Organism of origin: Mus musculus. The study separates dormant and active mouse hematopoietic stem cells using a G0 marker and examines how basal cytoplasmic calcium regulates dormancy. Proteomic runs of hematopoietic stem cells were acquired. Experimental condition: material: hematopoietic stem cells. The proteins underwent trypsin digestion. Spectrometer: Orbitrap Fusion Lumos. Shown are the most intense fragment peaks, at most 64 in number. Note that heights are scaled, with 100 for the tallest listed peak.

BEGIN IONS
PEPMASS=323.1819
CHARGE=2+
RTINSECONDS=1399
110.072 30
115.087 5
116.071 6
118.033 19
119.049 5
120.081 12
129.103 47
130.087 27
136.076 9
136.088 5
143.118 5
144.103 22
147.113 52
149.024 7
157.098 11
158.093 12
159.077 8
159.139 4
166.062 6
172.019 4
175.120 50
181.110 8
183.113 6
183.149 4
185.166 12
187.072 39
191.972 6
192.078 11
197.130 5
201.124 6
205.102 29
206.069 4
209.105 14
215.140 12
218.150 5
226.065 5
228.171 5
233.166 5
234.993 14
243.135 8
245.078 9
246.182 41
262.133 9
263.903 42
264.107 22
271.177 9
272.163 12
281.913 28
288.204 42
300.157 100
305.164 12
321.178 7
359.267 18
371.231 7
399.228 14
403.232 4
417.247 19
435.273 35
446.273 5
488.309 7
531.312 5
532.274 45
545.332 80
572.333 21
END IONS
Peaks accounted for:
y1 +K 147.113
y2 +A 218.150
y5 +GGA 403.232
y6 +E 532.274
b2 +LE 243.135
b3 +G 300.157
y1-H2O 129.103
y1-NH3 130.087
y2-NH3 201.124
y3-H2O 271.177
a2 215.140
a3 272.163
Candidate: LEGGAAK
Est. probability: 0.90
Close rivals: none in contention
Elemental formula: C27H48N8O10 | Calculated monoisotopic mass: 644.3493 Da | Share of listed intensity explained: 29% | Bond coverage: 5 of 6 | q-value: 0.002 | Protein match: Band 4.1-like protein 2 (Epb41l2, O70318) | Order not fixed by the main ion series: G4-A5